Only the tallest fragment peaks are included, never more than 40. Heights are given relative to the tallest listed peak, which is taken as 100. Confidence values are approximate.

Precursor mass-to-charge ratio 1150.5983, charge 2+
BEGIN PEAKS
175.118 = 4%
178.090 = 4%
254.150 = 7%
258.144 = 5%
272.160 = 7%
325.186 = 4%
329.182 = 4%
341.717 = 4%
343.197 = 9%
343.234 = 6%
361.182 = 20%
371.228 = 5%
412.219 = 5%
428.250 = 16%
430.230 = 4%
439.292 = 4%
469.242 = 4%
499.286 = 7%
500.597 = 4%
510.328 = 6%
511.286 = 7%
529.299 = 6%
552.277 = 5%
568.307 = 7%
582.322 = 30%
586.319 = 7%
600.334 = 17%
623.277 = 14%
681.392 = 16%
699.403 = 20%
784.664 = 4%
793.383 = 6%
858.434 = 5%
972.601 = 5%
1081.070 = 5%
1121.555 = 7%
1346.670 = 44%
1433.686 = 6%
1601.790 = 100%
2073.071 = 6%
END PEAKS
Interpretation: VTAVASGLPASPGAASGIAVFDADR (99%)
Monoisotopic mass: 2299.1808 Da
Precursor mass error: +0.5 ppm
Matched intensity: 67%
Bond coverage: 11 of 24
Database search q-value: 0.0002
Protein: Pyruvate, phosphate dikinase (THSYN_04510, A0A2K8U4G1)
Protein positions: 393-417
Precursor neutral mass: 2299.182 Da
Order not fixed by the main ion series: V1-A3, A5-S6, P9-S11, P12-A14, A15-I18, A19-V20, F21-D22, A23-D24
Peak identities: y1+ 175.118; y3+ 361.182; y5+ 623.277; y7+ 793.383; y11+ 1121.555; y14+ 1346.670; y17+ 1601.790; b3+ 272.160; b4+ 371.228; b6+ 529.299; b7+ 586.319; b8+ 699.403; b3-H2O+ 254.150; b6-H2O+ 511.286; b7-H2O+ 568.307; b8-H2O+ 681.392; a4+ 343.234; int. VAS 258.144; int. AVAS 329.182; int. TAVA 343.197

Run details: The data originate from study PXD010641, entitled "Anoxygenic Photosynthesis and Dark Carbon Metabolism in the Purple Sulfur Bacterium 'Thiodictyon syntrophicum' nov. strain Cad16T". The sample was taken from Candidatus Thiodictyon syntrophicum str. Cad16. Recorded for this sample: strain: Cad16T; genome: GCA_002813775.1; material: cells from in situ dialysis bag culture; medium: autotrophic Pfennig's medium II; setting: Lake Cadagno chemocline, in situ. The proteins had been digested by trypsin. Mass spectrometer Q Exactive, fragmentation HCD.